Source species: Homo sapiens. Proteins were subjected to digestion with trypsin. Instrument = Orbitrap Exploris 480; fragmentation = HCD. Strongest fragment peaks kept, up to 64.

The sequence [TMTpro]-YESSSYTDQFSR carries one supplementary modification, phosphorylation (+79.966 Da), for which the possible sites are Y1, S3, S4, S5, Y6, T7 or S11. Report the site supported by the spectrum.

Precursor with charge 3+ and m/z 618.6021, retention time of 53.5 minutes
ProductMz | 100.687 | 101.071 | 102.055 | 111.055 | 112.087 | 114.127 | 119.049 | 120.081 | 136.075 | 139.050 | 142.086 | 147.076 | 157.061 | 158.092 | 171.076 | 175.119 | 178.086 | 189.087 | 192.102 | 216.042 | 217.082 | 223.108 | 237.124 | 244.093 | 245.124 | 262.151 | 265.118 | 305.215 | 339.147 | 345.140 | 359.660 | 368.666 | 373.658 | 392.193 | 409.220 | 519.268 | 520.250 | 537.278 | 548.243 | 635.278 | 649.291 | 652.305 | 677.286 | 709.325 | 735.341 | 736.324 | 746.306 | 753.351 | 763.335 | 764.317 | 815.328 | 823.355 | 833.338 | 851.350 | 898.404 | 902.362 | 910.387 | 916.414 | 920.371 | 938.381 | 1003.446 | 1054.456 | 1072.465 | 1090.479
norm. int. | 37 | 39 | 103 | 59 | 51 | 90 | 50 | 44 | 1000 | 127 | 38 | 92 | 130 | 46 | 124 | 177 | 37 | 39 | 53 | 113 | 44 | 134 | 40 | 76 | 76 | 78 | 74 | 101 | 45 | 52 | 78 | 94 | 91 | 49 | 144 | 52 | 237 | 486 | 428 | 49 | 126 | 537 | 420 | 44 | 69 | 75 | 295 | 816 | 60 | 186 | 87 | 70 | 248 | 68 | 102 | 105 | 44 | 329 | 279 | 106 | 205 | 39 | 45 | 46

b1 at 548.243 and b2 at 677.286: consistent with Y1, not with S3. When tested against b1 at 548.243, b2 at 677.286 and b3 at 764.317, the placement at Y1 holds and the placement at S4 does not. For b1 at 548.243, b2 at 677.286 and y8 at 1003.446, Y1 gives a match and placement on S5 gives none. Modified at Y1: [TMTpro]-Y[Phospho]ESSSYTDQFSR.

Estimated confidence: confident
Labelled peaks: imm. Q at 101.071, imm. E at 102.055, imm. R-17 at 112.087, imm. F at 120.081, imm. Y at 136.075, y1-17 at 158.092, y1 at 175.119, internal-ES-28 at 189.087, imm. Y(ph) at 216.042, internal-ES at 217.082, internal-YT-28 at 237.124, internal-DQ at 244.093, y2-17 at 245.124, y2 at 262.151, internal-YT at 265.118, cleaved tag at 305.215, internal-TDQ at 345.140, y6-17^2 at 368.666, y3-17 at 392.193, y3 at 409.220, y4-18 at 519.268, a1 at 520.250, y4 at 537.278, b1 at 548.243, y5-17 at 635.278, a2 at 649.291, y5 at 652.305, b2 at 677.286, y6-18 at 735.341, a3 at 736.324, b3-18 at 746.306, y6 at 753.351, b3 at 764.317, a4 at 823.355, b4-18 at 833.338, b4 at 851.350, y7-18 at 898.404, a5 at 910.387, y7 at 916.414, b5-18 at 920.371, b5 at 938.381, y8 at 1003.446, y9-18 at 1072.465, y9 at 1090.479